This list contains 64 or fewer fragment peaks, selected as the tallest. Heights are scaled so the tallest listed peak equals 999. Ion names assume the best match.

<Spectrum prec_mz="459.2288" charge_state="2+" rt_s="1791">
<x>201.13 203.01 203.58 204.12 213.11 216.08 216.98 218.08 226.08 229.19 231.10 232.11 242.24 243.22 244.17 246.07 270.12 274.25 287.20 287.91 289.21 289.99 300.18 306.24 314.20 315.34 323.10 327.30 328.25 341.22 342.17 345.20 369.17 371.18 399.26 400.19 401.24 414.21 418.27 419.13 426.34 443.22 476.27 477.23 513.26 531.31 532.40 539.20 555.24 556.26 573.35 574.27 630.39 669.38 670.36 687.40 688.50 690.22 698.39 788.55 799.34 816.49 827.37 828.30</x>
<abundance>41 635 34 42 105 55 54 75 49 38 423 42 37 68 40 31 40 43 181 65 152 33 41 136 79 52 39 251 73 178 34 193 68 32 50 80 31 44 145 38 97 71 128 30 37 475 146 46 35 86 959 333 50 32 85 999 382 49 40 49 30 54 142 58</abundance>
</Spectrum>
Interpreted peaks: 203.01: a2; 213.11: b2-H2O; 231.10: b2; 274.25: y2; 287.20: y5(2+); 327.30: y3-H2O or b3-H2O; 345.20: b3 or y3; 414.21: a4; 476.27: y4; 477.23: y4 M+1; 555.24: b5-H2O; 556.26: b5-NH3; 573.35: y5; 574.27: y5 M+1; 669.38: y6-H2O; 670.36: y6-NH3; 687.40: y6; 688.50: y6 M+1; 816.49: y7
Peptide candidates:
1. TENPMAVR [almost certain, 99%]
Modifications: none
Theoretical neutral mass: 916.4437 Da
Matched intensity: 61%
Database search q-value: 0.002
Specificity: one end was not made by the enzyme
Residues whose order the peaks leave open: M5-A6, V7-R8

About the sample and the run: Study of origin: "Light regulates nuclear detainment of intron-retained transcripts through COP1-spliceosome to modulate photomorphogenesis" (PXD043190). Sample source (organism): Arabidopsis thaliana. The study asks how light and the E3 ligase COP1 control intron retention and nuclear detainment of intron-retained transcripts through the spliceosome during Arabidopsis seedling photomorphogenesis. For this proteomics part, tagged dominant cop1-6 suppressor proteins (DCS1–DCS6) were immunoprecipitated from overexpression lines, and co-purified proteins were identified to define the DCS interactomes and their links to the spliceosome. Experimental condition: genotype: DCS6 overexpression (YFP tag); treatment: immunoprecipitation bait DCS6 (YFP tag). Protease for the digest: trypsin. Spectra were recorded on Orbitrap Fusion using HCD fragmentation. MS2 resolution: low (0.5 m/z tolerance).